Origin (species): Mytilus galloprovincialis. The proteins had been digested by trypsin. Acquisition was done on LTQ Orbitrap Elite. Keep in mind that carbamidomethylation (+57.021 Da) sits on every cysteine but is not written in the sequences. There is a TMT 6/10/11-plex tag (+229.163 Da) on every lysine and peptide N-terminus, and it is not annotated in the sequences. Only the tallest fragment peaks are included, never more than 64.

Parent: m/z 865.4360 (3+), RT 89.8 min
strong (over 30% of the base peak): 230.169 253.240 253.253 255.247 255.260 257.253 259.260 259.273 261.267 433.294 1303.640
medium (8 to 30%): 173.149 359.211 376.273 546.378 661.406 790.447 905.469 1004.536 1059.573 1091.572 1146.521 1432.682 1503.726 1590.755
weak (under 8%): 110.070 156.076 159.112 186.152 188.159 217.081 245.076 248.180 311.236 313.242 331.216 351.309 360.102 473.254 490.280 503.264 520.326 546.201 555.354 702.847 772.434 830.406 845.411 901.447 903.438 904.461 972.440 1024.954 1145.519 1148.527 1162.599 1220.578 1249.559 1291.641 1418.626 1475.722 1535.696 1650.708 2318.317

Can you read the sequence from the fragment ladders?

The precursor's neutral mass is 2593.286 Da, given m/z 865.4360 and charge 3+.

y series, C-terminal residue first, counted from water plus a proton (19.018):
y1 376.273: +357.255 = K(+229.16)
y2 433.294: +57.021 = G
y3 546.378: +113.084 = L/I
y4 661.406: +115.028 = D
y5 790.447: +129.041 = E
y6 905.469: +115.022 = D
y7 1004.536: +99.067 = V
y8 1091.572: +87.036 = S
y9 1162.599: +71.027 = A
y10 1291.641: +129.042 = E
y12 1535.696: +244.055 = a gap, perhaps D + E
From the end of the y ladder to the whole peptide (MH+): 1058.60 = residues not identified by this step

We read the b series from the N-terminus, starting from a proton (1.007):
b1 359.211: +358.204 = E with the terminal +229.16
b2 473.254: +114.043 = N
b 1059.573: +586.319 = residues not identified by this step
b 1303.640: +244.067 = a gap, perhaps D + E
b 1432.682: +129.042 = E
b 1503.726: +71.044 = A
b 1590.755: +87.029 = S

Sequence with mass gaps: EN(586.319 Da)(244.067 Da)EASVDEDLGK. Mass does not tell L from I, so L stands for either.

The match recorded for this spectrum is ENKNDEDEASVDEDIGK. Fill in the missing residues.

586.319: K(tmt)ND, 586.328 by calculation
244.067: ED, 244.070 by calculation
Total: 2593.296 Da calculated, 2593.286 Da from the precursor.

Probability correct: 99%
What each peak is: 230.169 (intact tag), 331.216 (a1+), 359.211 (b1+), 360.102 (internal-DED), 376.273 (y1+), 433.294 (y2+), 473.254 (b2+), 546.378 (y3+), 661.406 (y4+), 772.434 (y5-H2O+), 790.447 (y5+), 845.411 (b11++), 905.469 (y6+), 1004.536 (y7+), 1024.954 (b14++), 1059.573 (b5+), 1091.572 (y8+), 1162.599 (y9+), 1291.641 (y10+), 1303.640 (b7+), 1432.682 (b8+), 1475.722 (a9+), 1503.726 (b9+), 1535.696 (y12+), 1590.755 (b10+)